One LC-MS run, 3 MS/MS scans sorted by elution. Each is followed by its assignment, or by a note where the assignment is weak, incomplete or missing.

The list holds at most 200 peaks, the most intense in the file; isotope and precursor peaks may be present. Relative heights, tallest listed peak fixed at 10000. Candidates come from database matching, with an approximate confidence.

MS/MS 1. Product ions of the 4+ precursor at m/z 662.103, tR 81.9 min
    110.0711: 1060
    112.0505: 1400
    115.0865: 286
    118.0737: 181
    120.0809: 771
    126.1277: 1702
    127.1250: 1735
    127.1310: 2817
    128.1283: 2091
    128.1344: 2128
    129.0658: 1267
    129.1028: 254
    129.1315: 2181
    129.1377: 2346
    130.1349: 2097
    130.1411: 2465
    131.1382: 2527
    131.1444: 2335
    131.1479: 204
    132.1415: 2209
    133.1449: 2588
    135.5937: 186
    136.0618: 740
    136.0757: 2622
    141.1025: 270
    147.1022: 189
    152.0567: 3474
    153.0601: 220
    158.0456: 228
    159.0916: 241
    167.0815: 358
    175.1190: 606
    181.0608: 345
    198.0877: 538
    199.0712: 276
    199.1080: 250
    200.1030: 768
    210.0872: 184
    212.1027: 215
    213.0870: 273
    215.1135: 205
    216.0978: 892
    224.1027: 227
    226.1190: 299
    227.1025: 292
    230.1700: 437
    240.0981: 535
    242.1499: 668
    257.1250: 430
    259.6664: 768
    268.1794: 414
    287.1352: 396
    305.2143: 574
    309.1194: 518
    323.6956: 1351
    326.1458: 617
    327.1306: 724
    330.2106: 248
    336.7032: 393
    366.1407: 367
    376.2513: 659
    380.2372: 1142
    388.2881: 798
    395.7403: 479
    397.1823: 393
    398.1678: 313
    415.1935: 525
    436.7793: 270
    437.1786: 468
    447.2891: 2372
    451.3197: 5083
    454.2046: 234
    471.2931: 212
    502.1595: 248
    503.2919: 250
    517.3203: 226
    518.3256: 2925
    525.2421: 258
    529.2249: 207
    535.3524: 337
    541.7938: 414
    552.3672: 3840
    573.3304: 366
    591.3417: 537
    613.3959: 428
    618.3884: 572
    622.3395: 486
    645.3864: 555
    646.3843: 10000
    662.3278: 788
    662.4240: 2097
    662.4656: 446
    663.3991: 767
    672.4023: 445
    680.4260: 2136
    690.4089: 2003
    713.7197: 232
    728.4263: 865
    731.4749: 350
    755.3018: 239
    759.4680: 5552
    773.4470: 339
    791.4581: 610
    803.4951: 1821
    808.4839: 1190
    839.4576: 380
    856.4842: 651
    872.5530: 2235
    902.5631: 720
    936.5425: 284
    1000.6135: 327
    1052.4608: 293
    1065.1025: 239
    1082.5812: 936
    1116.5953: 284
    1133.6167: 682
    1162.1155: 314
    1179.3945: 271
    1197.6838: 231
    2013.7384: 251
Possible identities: {"(tmtpro)-AAAQLLQSQAQQS(ph)GAQQTK(tmtpro)": "70%", "(tmtpro)-AAAQLLQS(ph)QAQQSGAQQTK(tmtpro)": "30%"}
Localization is not certain.
Assignments (first sequence):
| m/z | ion |
|---|---|
| 126.1277 | reporter |
| 127.1250 | reporter |
| 127.1310 | reporter |
| 128.1283 | reporter |
| 128.1344 | reporter |
| 129.0658 | int GA |
| 129.1315 | reporter |
| 129.1377 | reporter |
| 130.1349 | reporter |
| 130.1411 | reporter |
| 131.1382 | reporter |
| 131.1444 | reporter |
| 131.1479 | reporter |
| 132.1415 | reporter |
| 133.1449 | reporter |
| 198.0877 | int QS-H2O |
| 200.1030 | int AQ |
| 216.0978 | int QS |
| 242.1499 | int QL |
| 257.1250 | int QQ |
| 287.1352 | int SQA |
| 305.2143 | tag ion |
| 376.2513 | b1 |
| 395.7403 | y4-H2O++ |
| 415.1935 | int QSQA |
| 447.2891 | b2 |
| 451.3197 | y1 |
| 518.3256 | b3 |
| 552.3672 | y2 |
| 618.3884 | a4 |
| 646.3843 | b4 |
| 680.4260 | y3 |
| 731.4749 | a5 |
| 759.4680 | b5 |
| 791.4581 | y4-NH3 |
| 808.4839 | y4 |
| 872.5530 | b6 |
| 936.5425 | y6 |
| 1000.6135 | b7 |
| 1133.6167 | y8-H3PO4 |
| 1197.6838 | b9-H2O |

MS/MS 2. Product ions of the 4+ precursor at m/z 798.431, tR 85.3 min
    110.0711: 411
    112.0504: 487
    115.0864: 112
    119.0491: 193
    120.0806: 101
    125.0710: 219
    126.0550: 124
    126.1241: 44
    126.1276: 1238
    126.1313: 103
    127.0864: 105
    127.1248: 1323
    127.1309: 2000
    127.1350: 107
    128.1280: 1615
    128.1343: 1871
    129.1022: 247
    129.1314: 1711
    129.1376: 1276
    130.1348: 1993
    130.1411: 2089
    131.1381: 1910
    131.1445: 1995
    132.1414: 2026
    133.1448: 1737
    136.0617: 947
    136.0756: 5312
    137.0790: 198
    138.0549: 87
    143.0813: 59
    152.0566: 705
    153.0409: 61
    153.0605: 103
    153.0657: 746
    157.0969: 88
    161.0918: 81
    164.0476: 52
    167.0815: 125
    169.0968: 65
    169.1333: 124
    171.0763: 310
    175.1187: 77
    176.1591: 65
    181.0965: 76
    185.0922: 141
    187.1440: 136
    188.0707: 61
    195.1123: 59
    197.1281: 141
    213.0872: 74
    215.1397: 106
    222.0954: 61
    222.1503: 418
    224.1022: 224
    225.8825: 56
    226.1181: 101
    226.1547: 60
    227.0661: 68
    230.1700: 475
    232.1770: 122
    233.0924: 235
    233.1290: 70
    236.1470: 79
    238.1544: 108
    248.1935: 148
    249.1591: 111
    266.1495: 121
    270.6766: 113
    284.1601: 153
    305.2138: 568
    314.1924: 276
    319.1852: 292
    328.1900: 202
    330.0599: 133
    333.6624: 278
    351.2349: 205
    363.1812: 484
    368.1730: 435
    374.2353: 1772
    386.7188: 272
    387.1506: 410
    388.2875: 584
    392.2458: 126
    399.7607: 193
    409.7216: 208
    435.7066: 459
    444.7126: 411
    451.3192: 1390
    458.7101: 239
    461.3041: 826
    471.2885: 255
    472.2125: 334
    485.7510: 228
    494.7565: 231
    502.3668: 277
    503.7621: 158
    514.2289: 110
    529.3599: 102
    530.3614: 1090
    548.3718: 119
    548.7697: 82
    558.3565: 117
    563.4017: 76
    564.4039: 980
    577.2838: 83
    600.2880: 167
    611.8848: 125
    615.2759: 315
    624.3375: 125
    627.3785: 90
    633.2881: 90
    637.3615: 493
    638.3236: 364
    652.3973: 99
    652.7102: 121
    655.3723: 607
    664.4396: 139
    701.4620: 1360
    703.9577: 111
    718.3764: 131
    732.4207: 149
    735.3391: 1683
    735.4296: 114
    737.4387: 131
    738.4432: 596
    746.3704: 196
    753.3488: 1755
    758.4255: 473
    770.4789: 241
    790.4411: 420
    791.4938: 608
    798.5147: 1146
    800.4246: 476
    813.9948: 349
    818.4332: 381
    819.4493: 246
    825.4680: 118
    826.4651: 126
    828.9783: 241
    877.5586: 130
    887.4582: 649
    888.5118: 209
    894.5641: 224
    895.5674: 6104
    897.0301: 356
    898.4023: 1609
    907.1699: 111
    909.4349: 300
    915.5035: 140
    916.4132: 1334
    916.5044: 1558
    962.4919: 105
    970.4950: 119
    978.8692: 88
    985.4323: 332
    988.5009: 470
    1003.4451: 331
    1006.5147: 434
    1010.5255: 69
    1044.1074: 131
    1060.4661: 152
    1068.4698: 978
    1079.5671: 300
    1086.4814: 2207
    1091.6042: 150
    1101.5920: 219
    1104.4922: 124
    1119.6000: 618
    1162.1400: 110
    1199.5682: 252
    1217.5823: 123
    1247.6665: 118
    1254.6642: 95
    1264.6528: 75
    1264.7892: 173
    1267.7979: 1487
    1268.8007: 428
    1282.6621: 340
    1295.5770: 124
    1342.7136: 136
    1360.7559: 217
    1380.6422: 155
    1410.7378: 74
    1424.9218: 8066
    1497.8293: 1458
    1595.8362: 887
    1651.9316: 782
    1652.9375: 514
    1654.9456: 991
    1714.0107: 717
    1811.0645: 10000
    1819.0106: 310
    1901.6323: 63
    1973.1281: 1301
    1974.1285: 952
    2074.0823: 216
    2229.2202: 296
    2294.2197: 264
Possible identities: {"(tmtpro)-S(ph)PPSYSTLYPSSDPK(tmtpro)PPHLK(tmtpro)": "99%"}
Assignments:
| m/z | ion |
|---|---|
| 110.0711 | imm H |
| 126.1241 | reporter |
| 126.1276 | reporter |
| 126.1313 | reporter |
| 127.1248 | reporter |
| 127.1309 | reporter |
| 127.1350 | reporter |
| 128.1280 | reporter |
| 128.1343 | reporter |
| 129.1314 | reporter |
| 129.1376 | reporter |
| 130.1348 | reporter |
| 130.1411 | reporter |
| 131.1381 | reporter |
| 131.1445 | reporter |
| 132.1414 | reporter |
| 133.1448 | reporter |
| 136.0756 | imm Y |
| 137.0790 | imm Y 13C |
| 157.0969 | int PS-CO |
| 167.0815 | int PS-H2O |
| 185.0922 | int PS |
| 187.1440 | int TL-CO |
| 195.1123 | int PP |
| 197.1281 | int TL-H2O |
| 213.0872 | int DP |
| 215.1397 | int TL |
| 305.2138 | tag ion |
| 351.2349 | y3++ |
| 387.1506 | int PSSD |
| 399.7607 | y4++ |
| 451.3192 | y1 |
| 471.2885 | b2-H3PO4 |
| 472.2125 | b1 |
| 502.3668 | int PK(tmtpro)-CO |
| 530.3614 | int PK(tmtpro) |
| 564.4039 | y2 |
| 633.2881 | int PPSYST |
| 638.3236 | a3 |
| 655.3723 | b4-H3PO4 |
| 664.4396 | y6++ |
| 701.4620 | y3 |
| 732.4207 | int SDPK(tmtpro) |
| 735.3391 | b4-H2O |
| 753.3488 | b4 |
| 770.4789 | y8++ |
| 813.9948 | y9++ |
| 818.4332 | b5-H3PO4 |
| 895.5674 | y5 |
| 897.0301 | y11-H2O++ |
| 898.4023 | b5-H2O |
| 907.1699 | y19+++ |
| 916.4132 | b5 |
| 916.5044 | int PSSDPK(tmtpro) |
| 985.4323 | b6-H2O |
| 1003.4451 | b6 |
| 1006.5147 | b7-H3PO4 |
| 1044.1074 | y13++ |
| 1086.4814 | b7-H2O |
| 1104.4922 | b7 |
| 1119.6000 | b8-H3PO4 |
| 1199.5682 | b8-H2O |
| 1217.5823 | b8 |
| 1282.6621 | b9-H3PO4 |
| 1380.6422 | b9 |
| 1424.9218 | y7 |
| 1714.0107 | y10 |
| 1811.0645 | y11 |

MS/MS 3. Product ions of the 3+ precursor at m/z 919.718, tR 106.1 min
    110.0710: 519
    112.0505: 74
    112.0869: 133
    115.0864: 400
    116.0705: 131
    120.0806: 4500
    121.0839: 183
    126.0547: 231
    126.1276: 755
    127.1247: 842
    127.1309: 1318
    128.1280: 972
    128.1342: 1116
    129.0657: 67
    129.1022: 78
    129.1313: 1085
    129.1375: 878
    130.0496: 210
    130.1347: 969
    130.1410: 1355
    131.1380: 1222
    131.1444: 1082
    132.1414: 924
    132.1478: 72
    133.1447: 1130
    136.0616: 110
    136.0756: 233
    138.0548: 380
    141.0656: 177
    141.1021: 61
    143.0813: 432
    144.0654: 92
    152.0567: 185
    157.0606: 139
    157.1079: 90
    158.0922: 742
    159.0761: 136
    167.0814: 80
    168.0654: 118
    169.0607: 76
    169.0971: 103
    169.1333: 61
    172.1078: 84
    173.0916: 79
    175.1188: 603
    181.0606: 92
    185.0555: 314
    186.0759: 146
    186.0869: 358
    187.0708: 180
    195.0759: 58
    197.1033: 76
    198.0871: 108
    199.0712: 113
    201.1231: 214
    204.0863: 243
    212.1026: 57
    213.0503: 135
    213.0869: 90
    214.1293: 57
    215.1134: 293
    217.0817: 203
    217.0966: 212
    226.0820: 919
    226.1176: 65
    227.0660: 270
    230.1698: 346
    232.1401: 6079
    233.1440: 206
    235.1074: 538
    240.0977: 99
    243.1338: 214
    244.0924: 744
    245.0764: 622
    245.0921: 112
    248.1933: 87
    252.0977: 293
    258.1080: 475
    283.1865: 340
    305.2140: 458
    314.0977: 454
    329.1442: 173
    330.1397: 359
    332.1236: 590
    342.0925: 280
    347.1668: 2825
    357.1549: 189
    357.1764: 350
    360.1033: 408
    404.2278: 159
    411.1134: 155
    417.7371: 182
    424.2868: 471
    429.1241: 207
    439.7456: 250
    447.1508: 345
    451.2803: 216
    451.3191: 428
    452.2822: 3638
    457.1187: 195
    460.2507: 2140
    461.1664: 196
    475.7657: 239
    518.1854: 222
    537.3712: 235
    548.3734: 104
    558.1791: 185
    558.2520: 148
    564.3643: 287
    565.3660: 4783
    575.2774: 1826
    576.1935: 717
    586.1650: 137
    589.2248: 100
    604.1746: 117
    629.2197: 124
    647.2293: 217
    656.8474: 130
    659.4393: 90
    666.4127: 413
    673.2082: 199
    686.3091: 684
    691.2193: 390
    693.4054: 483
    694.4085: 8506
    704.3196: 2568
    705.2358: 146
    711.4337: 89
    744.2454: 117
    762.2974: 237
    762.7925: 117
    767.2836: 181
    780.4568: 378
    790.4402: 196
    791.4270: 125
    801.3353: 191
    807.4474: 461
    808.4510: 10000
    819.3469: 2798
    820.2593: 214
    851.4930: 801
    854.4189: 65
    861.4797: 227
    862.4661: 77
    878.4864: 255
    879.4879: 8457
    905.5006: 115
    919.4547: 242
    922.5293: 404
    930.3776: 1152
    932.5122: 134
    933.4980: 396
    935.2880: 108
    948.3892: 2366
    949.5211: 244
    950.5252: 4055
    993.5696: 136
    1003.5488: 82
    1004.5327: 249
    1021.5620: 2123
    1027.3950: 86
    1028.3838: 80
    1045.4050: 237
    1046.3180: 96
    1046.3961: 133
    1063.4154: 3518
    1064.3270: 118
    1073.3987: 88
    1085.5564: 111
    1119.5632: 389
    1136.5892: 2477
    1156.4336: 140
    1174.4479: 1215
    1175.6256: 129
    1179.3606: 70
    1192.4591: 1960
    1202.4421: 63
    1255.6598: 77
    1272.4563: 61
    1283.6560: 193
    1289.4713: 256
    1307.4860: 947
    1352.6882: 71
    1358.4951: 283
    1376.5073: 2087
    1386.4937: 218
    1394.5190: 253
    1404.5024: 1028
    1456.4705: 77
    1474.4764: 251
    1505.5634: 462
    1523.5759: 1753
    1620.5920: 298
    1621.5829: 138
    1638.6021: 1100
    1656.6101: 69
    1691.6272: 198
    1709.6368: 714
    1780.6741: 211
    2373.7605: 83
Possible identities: {"(tmtpro)-FLENAAADFS(ph)DEDEDEDIDGR": "99%"}
Assignments:
| m/z | ion |
|---|---|
| 112.0869 | imm R-NH3 |
| 115.0864 | int AA-CO |
| 120.0806 | imm F |
| 121.0839 | imm F 13C |
| 126.1276 | reporter |
| 127.1247 | reporter |
| 127.1309 | reporter |
| 128.1280 | reporter |
| 128.1342 | reporter |
| 129.1313 | reporter |
| 129.1375 | reporter |
| 130.1347 | reporter |
| 130.1410 | reporter |
| 131.1380 | reporter |
| 131.1444 | reporter |
| 132.1414 | reporter |
| 132.1478 | reporter |
| 133.1447 | reporter |
| 143.0813 | int AA |
| 157.1079 | y1-H2O |
| 158.0922 | y1-NH3 |
| 159.0761 | int AD-CO |
| 175.1188 | y1 |
| 186.0869 | int NA |
| 187.0708 | int AD |
| 214.1293 | y2-H2O |
| 215.1134 | y2-NH3 |
| 217.0817 | int DE-CO |
| 226.0820 | int EN-H2O |
| 227.0660 | int DE-H2O |
| 232.1401 | y2 |
| 233.1440 | y2 13C |
| 243.1338 | int LE |
| 244.0924 | int EN |
| 245.0764 | int DE |
| 258.1080 | int AAD |
| 305.2140 | tag ion |
| 329.1442 | int AAAD |
| 330.1397 | y3-NH3 |
| 342.0925 | int DED-H2O |
| 347.1668 | y3 |
| 357.1764 | int LEN |
| 360.1033 | int DED |
| 424.2868 | a1 |
| 452.2822 | b1 |
| 460.2507 | y4 |
| 537.3712 | a2 |
| 558.2520 | y5-NH3 |
| 565.3660 | b2 |
| 575.2774 | y5 |
| 666.4127 | a3 |
| 686.3091 | y6-H2O |
| 694.4085 | b3 |
| 704.3196 | y6 |
| 762.2974 | y13-H3PO4++ |
| 762.7925 | y13-H3PO4++ 13C |
| 780.4568 | a4 |
| 790.4402 | b4-H2O |
| 791.4270 | b4-NH3 |
| 801.3353 | y7-H2O |
| 808.4510 | b4 |
| 819.3469 | y7 |
| 851.4930 | a5 |
| 861.4797 | b5-H2O |
| 862.4661 | b5-NH3 |
| 879.4879 | b5 |
| 922.5293 | a6 |
| 930.3776 | y8-H2O |
| 932.5122 | b6-H2O |
| 933.4980 | b6-NH3 |
| 948.3892 | y8 |
| 950.5252 | b6 |
| 993.5696 | a7 |
| 1003.5488 | b7-H2O |
| 1004.5327 | b7-NH3 |
| 1021.5620 | b7 |
| 1045.4050 | y9-H2O |
| 1063.4154 | y9 |
| 1119.5632 | b8-NH3 |
| 1136.5892 | b8 |
| 1174.4479 | y10-H2O |
| 1192.4591 | y10 |
| 1255.6598 | a9 |
| 1283.6560 | b9 |
| 1289.4713 | y11-H2O |
| 1307.4860 | y11 |
| 1352.6882 | b10-H3PO4 |
| 1376.5073 | y12-H3PO4 |
| 1456.4705 | y12-H2O |
| 1474.4764 | y12 |
| 1523.5759 | y13-H3PO4 |
| 1638.6021 | y14-H3PO4 |
| 1709.6368 | y15-H3PO4 |
| 1780.6741 | y16-H3PO4 |

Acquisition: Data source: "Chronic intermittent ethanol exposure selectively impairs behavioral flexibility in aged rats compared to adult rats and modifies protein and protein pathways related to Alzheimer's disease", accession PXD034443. Sample source (organism): Rattus norvegicus. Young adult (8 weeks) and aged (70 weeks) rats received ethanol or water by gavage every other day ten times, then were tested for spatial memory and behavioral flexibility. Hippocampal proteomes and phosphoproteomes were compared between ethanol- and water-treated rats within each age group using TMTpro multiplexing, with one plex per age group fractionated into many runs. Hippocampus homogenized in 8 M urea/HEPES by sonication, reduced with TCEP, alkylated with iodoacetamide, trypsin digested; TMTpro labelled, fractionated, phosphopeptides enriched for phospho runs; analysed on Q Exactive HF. Conditions of this sample: material: hippocampus; time: young adult (8 weeks old at start); extract: phosphopeptide enrichment; tmt mix: ethanol gavage and water gavage rats; fraction: 10. Digestion was done with trypsin. Note that the instrument was Q Exactive HF.